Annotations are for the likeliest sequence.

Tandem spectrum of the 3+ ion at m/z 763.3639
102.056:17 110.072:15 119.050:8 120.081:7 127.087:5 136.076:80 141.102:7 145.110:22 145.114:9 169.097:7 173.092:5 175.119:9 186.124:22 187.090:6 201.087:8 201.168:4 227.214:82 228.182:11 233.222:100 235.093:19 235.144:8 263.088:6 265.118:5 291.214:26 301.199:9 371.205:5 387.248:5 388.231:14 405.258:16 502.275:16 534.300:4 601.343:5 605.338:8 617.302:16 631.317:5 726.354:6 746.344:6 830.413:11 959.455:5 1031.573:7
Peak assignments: {"102.056": "imm(E)", "136.076": "imm(Y)", "145.110": "intact tag", "186.124": "a2", "291.214": "y1", "387.248": "y2-18", "388.231": "y2-17", "405.258": "y2", "502.275": "internal DK[+144.1021]N", "534.300": "y3", "601.343": "b4", "605.338": "y4", "617.302": "internal DK[+144.1021]ND", "631.317": "internal K[+144.1021]NDE", "830.413": "b6", "959.455": "b7"}
Proposed peptide: NVDK[+144.1021]NDEAEYVC[+45.9877]IAENK[+144.1021] - 90%
Mods: an iTRAQ 4-plex tag on K4, methylthio (MMTS) blocking on C12 and an iTRAQ 4-plex tag on K17; Elemental formula: C90[13C]6H154N24[15N]2O34S2; Calculated monoisotopic mass: 2287.0704 Da; Precursor mass error: -0.2 ppm; Matched intensity: 43%; Backbone bonds with an ion: 7 of 16; Protein match: Neural cell adhesion molecule 1 (Ncam1, P13595); Protein positions: 277-293; Protein's organism: Mus musculus; Measured neutral mass: 2287.070 Da

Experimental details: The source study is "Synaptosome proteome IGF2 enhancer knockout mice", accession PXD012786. organism=Mus musculus. Proteolysis was carried out with trypsin. Note that the instrument was Q Exactive.